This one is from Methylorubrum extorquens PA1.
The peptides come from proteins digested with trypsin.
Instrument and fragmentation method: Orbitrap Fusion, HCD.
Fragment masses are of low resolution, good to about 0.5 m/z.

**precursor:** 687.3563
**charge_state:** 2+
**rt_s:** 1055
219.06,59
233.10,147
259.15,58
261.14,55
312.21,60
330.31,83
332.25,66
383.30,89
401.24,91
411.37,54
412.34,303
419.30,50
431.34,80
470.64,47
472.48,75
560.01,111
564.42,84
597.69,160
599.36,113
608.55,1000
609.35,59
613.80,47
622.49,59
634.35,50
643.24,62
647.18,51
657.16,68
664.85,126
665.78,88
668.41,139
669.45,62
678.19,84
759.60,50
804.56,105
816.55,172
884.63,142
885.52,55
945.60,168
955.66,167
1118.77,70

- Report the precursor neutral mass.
  1372.698 Da. Working: subtract the proton mass 1.00728 from the m/z, then multiply by 2.

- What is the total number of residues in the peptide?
  Peptide length = 14 residues.

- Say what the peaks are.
  401.24 (b4-H2O) | 412.34 (y4) | 419.30 (b4) | 472.48 (b5-H2O) | 560.01 (y11^2+) | 597.69 (y6) | 608.55 (y12^2+) | 668.41 (y7) | 669.45 (y7 M+1) | 759.60 (b8-H2O) | 816.55 (b9-H2O) | 884.63 (y9) | 885.52 (y9 M+1) | 945.60 (b10-NH3) | 955.66 (y10) | 1118.77 (y11)

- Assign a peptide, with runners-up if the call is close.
  - SAPYASEAGKPPAK (prob. 0.99)

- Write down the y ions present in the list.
  y4, y6, y7, y9, y10, y11 and y12.

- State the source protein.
  DUF1902 domain-containing protein (TK0001_5674, A0A2N9AY57), residues 2 to 15.

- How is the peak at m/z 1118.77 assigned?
  m/z 1118.77, ion y11, the last 11 residues (YASEAGKPPAK), charge 1+.